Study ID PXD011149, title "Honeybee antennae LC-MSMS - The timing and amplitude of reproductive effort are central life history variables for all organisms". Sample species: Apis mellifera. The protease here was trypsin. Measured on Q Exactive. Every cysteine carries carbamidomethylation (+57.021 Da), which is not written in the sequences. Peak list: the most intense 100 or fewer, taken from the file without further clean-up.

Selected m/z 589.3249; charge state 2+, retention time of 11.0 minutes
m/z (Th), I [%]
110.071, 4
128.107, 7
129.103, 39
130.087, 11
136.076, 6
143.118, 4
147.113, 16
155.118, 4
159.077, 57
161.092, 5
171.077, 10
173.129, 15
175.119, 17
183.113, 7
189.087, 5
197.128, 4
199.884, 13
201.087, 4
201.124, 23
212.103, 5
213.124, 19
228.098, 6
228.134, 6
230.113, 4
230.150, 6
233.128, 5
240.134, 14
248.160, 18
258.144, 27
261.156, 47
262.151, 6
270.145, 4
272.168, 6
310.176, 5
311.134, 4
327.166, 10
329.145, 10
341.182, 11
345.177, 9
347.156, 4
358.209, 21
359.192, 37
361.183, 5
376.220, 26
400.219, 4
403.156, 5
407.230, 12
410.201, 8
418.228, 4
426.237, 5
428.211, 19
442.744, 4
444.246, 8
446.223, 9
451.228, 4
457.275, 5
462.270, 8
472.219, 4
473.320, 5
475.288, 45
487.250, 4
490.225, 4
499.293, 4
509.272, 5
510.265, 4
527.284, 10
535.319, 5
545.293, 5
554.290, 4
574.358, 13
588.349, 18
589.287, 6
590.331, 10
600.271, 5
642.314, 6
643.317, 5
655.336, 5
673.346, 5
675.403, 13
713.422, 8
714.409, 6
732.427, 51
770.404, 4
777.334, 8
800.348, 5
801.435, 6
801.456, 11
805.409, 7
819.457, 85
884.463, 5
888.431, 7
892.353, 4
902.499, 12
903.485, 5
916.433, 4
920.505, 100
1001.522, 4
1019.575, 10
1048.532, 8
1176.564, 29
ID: SAVTSGTVVQTK
Match probability: 0.99
Molecular formula: C49H88N14O19 | Precursor mass error: +0.2 ppm | Bonds covered: 10 of 11 | Species: Apis mellifera | Observed mass: 1176.635 Da
Peak annotations:
mz,ion
147.113,y1
248.160,y2
376.220,y3
475.288,y4
574.358,y5
675.403,y6
732.427,y7
819.457,y8
920.505,y9
1019.575,y10
159.077,b2
258.144,b3
359.192,b4
446.223,b5
129.103,y1-18
130.087,y1-17
358.209,y3-18
457.275,y4-18
714.409,y7-18
902.499,y9-18
903.485,y9-17
240.134,b3-18
341.182,b4-18
428.211,b5-18
230.150,a3
418.228,a5
161.092,int TS-28
171.077,int TS-18
173.129,int VT-28
183.113,int VT-18
189.087,int TS
201.124,int VT
212.103,int QT-18
228.134,int VQ
230.113,int QT
345.177,int VTSG
347.156,int TSGT
Probably mixed in: GREEQAEADGTEEGER (3+), giving y1 175.119, y3 361.183, b4 472.219, y4 490.225, b5 600.271, y7 777.334, b7 800.348